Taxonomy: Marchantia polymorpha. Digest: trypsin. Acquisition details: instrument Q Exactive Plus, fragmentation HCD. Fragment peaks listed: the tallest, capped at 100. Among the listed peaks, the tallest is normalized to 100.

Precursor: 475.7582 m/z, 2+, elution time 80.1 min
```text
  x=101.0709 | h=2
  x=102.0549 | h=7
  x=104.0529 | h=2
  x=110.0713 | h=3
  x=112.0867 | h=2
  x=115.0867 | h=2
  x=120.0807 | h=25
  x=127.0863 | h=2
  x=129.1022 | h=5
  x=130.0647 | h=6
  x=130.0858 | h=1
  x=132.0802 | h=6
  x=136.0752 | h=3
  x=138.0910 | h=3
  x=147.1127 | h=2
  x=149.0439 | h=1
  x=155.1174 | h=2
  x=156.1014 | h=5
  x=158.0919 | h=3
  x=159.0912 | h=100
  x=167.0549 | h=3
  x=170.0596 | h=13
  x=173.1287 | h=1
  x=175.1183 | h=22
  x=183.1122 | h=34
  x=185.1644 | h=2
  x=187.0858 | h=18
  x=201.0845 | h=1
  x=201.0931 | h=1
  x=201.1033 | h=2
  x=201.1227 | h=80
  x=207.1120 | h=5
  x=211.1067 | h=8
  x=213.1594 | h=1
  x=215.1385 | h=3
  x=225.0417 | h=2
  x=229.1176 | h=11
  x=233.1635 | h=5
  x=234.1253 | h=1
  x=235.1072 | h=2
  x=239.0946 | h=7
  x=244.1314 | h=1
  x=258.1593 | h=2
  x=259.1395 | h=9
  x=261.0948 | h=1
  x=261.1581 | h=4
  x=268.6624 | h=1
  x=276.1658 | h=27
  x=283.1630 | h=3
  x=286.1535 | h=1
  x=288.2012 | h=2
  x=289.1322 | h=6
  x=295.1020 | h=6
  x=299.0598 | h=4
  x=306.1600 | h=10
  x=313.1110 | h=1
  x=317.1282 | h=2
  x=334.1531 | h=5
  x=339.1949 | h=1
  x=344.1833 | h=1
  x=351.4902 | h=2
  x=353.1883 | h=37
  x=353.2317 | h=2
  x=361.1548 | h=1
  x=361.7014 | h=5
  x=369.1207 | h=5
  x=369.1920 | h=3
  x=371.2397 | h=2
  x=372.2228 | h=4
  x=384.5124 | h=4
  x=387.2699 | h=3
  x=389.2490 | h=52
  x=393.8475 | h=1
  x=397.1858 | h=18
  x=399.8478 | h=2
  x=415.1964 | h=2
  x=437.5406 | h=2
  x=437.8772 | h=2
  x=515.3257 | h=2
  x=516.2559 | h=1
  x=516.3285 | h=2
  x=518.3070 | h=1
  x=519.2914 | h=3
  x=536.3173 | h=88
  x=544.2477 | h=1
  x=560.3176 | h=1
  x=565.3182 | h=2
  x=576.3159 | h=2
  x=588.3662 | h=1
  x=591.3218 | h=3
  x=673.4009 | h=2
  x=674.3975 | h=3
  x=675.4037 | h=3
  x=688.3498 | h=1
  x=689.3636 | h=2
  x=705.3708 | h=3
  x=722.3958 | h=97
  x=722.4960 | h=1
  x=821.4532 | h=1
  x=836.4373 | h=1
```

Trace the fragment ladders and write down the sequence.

The neutral mass calculated from the precursor m/z 475.7582 and charge 2+ is 949.502 Da.

y series, read from the C-terminus, beginning at water plus a proton (19.018):
y1 175.1183: +156.1005 = R
y2 276.1658: +101.0475 = T
y3 389.2490: +113.0832 = L/I
y4 536.3173: +147.0683 = F
y5 722.3958: +186.0785 = W
From the final y ion to the whole peptide (MH+): 228.11 = tentatively D + L/I, or E + V, order unknown

From a start of one proton (1.007), the b ions read from the N-terminal end:
b2 229.1176: +228.1103 = tentatively D + L/I, or E + V, or M + P, order unknown
b3 415.1964: +186.0788 = W

So far the sequence reads [228.1103]WFLTR, with masses in place of the unread parts. Each L may be isoleucine.

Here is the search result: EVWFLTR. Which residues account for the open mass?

Gap 228.1103 -> EV (228.111)
The peptide's calculated mass is 949.502 Da.

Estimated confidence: 99%
Marked peaks: y1 175.12, y2 276.17, y3 389.25, y4 536.32, y4++ 268.66, y5 722.40, y5++ 361.70, b2 229.12, b3 415.20, y1-NH3 158.09, y2-NH3 259.14, y3-H2O 371.24, y3-NH3 372.22, y4-H2O 518.31, y4-NH3 519.29, y5-NH3 705.37, y5-NH3++ 353.19, b2-H2O 211.11, b3-H2O 397.19, a1 102.05, a2 201.12, internal LT 215.14, internal FL-CO 233.16, internal VW-CO 258.16, internal FL 261.16, internal VW 286.15, internal WF-CO 306.16, internal WF 334.15, imm. R-NH3 112.09, imm. F 120.08, imm. W 159.09